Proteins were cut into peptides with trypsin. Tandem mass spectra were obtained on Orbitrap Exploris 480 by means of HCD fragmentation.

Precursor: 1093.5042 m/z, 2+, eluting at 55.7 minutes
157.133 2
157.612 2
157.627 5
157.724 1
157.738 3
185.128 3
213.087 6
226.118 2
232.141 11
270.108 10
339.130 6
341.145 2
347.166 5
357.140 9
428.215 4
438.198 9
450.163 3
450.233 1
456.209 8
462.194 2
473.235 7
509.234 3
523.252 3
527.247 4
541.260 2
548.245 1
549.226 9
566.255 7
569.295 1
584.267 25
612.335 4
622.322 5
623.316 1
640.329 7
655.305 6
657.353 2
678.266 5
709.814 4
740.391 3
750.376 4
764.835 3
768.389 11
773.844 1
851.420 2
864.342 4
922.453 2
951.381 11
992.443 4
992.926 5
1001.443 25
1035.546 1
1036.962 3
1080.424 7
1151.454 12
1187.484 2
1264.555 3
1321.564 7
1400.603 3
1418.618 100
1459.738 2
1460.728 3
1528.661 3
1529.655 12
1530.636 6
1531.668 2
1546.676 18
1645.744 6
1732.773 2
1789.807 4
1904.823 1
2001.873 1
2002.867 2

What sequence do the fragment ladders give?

The precursor at m/z 1093.5042, charge 2+, has a neutral mass of 2184.994 Da.

y series from the C-terminal end, starting value H2O + H+ (19.018):
y2 232.141: +213.123 = a gap that could be G + R, or N + V
y3 347.166: +115.025 = D
y4 462.194: +115.028 = D
y5 549.226: +87.032 = S
y6 678.266: +129.040 = E
y7 864.342: +186.076 = W
y8 951.381: +87.039 = S
y9 1080.424: +129.043 = E
y10 1151.454: +71.030 = A
y11 1264.555: +113.101 = L/I
y12 1321.564: +57.009 = G
y13 1418.618: +97.054 = P
y14 1546.676: +128.058 = Q
y15 1645.744: +99.068 = V
y16 1732.773: +87.029 = S
y17 1789.807: +57.034 = G
y18 1904.823: +115.016 = D
y19 2001.873: +97.050 = P
From the final y ion to the full peptide (MH+): 184.13 = a gap that could be A + L/I

b-ion series, N-terminus onward, starting at 1.007 (a proton):
b2 185.128: +184.121 = a gap that could be A + L/I
b 541.260: +356.132 = a gap, not read here
b 640.329: +99.069 = V
b 768.389: +128.060 = Q
b 922.453: +154.064 = a gap that could be G + P
b 1035.546: +113.093 = L/I

What the steps support is <184.121>PDGSVQPGLAESWESDD<213.123>; they leave the rest open. L stands for leucine or isoleucine, which have the same mass.

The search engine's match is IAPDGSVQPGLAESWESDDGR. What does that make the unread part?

Gap 184.121 -> IA (184.121)
Gap 213.123 -> GR (213.123)
Peptide mass: 2184.992 Da (calculated).

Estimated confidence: 99%
Annotated peaks:
157.13 a2+
185.13 b2+
213.09 int PD
226.12 int QP
232.14 y2+
270.11 int PDG
341.15 int APDG
347.17 y3+
357.14 int PDGS
456.21 int PDGSV
462.19 y4+
523.25 b6-H2O+
541.26 b6+
549.23 y5+
584.27 int PDGSVQ
612.34 a7+
622.32 b7-H2O+
640.33 b7+
678.27 y6+
709.81 y13++
740.39 a8+
750.38 b8-H2O+
764.84 y14-H2O++
768.39 b8+
773.84 y14++
864.34 y7+
922.45 b10+
951.38 y8+
992.44 y19-H2O++
992.93 y19-NH3++
1001.44 y19++
1035.55 b11+
1036.96 y20++
1080.42 y9+
1151.45 y10+
1264.56 y11+
1321.56 y12+
1400.60 y13-H2O+
1418.62 y13+
1528.66 y14-H2O+
1529.66 y14-NH3+
1546.68 y14+
1645.74 y15+
1732.77 y16+
1789.81 y17+
1904.82 y18+
2001.87 y19+
2002.87 y19+ M+1